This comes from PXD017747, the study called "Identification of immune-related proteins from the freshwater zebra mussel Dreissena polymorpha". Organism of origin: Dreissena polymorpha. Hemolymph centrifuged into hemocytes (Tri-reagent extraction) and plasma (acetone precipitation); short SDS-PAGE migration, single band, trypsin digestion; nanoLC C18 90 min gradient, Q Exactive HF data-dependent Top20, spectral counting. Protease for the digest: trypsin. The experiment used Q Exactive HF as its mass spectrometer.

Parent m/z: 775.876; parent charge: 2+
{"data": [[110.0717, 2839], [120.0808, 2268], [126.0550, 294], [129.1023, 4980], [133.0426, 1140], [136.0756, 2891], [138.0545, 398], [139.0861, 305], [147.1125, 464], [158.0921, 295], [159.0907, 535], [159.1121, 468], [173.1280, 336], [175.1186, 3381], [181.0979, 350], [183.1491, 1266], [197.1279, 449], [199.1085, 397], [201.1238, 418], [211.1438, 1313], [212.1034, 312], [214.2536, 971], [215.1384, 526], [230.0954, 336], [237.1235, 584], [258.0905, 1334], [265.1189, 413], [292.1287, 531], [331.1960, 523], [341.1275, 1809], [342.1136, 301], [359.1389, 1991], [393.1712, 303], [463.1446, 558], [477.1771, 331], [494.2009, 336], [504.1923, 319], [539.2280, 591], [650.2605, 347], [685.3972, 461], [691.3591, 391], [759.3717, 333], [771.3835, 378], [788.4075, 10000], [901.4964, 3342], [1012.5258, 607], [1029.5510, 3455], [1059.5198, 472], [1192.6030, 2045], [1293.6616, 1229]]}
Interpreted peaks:
y1 +R 175.1186
y6 691.3591
y7 +P 788.4075
y8 +L 901.4964
y9 +Q 1029.5510
y11 +TY 1293.6616
b2 +C[+57.0215]P 258.0905
b3 +T 359.1389
b5 +YQ 650.2605
y1-17 158.0921
y7-17 771.3835
y9-17 1012.5258
b3-18 341.1275
b4-18 504.1923
a1 133.0426
a2 230.0954
internal PT-18 181.0979
internal LP-28 183.1491
internal PT 199.1085
internal LP 211.1438
internal TY-28 237.1235
internal TY 265.1189
internal YQ 292.1287
immonium Y 136.0756
Assignment: C[+57.0215]PTYQLPSGC[+57.0215]VLR [99%]
Modified residues: carbamidomethylation on C1 and carbamidomethylation on C10 | Formula: C66H107N19O20S2 | Theoretical neutral mass: 1549.7381 Da | Cleavages seen: 7 of 12 | Protein match: Uncharacterized protein (DPMN_176533, A0A9D4EAB5) | Location: 256-268 | Taxon: Dreissena polymorpha